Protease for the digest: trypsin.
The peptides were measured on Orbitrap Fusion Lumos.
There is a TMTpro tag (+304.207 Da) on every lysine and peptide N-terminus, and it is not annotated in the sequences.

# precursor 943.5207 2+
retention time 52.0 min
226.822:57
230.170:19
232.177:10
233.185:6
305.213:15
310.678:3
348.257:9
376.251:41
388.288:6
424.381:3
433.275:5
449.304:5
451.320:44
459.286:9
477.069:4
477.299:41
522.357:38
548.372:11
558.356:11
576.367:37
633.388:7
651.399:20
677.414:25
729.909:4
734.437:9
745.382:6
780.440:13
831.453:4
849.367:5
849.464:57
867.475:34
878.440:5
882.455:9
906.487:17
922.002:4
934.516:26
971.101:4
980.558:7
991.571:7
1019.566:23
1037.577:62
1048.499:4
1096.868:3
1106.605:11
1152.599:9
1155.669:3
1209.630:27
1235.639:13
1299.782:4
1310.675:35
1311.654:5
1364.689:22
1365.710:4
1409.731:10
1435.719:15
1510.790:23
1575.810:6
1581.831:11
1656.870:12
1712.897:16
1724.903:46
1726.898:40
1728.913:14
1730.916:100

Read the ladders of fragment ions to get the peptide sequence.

Precursor m/z 943.5207 at 2+ works out to 1885.027 Da neutral mass.

y series, C-terminal end first, starting from the mass of water plus a proton (19.018):
y1 451.320: +432.302 = K(+304.21)
y2 522.357: +71.037 = A
y3 651.399: +129.042 = E
y4 780.440: +129.041 = tentatively E
y5 867.475: +87.035 = S
y6 980.558: +113.083 = L/I
y7 1037.577: +57.019 = G
y8 1152.599: +115.022 = D
y9 1209.630: +57.031 = G
y10 1310.675: +101.045 = T
y11 1409.731: +99.056 = V
y12 1510.790: +101.059 = T
MH+ minus the last y ion: 375.24 = A with the terminal +304.21

In the b series, reading runs from the N-terminus and begins at a proton (1.007):
b1 376.251: +375.244 = A with the terminal +304.21
b2 477.299: +101.048 = T
b3 576.367: +99.068 = V
b4 677.414: +101.047 = T
b5 734.437: +57.023 = G
b6 849.464: +115.027 = D
b7 906.487: +57.023 = G
b8 1019.566: +113.079 = L/I
b9 1106.605: +87.039 = S
b10 1235.639: +129.034 = tentatively E
b11 1364.689: +129.050 = E
b12 1435.719: +71.030 = A
What is left from the last b ion to MH+ less water: 432.30 = K(+304.21)

So far the sequence reads ATVTGDGLS<129.034>EAK, with masses in place of the unread parts. L is written for L/I.

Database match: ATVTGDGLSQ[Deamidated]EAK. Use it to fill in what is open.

- Q[Deamidated]: calculated 129.043, observed 129.034
Peptide mass: 1885.029 Da (calculated).

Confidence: high
Peak labels: [(451.320, "y1"), (522.357, "y2"), (651.399, "y3"), (780.440, "y4"), (867.475, "y5"), (980.558, "y6"), (1037.577, "y7"), (1152.599, "y8"), (1209.630, "y9"), (1310.675, "y10"), (1409.731, "y11"), (1510.790, "y12"), (376.251, "b1"), (477.299, "b2"), (576.367, "b3"), (677.414, "b4"), (734.437, "b5"), (849.464, "b6"), (906.487, "b7"), (1019.566, "b8"), (1106.605, "b9"), (1235.639, "b10"), (1364.689, "b11"), (1435.719, "b12"), (633.388, "y3-H2O"), (459.286, "b2-H2O"), (558.356, "b3-H2O"), (831.453, "b6-H2O"), (348.257, "a1"), (449.304, "a2"), (548.372, "a3"), (991.571, "a8"), (934.516, "precursor-H2O 2+"), (305.213, "intact tag")]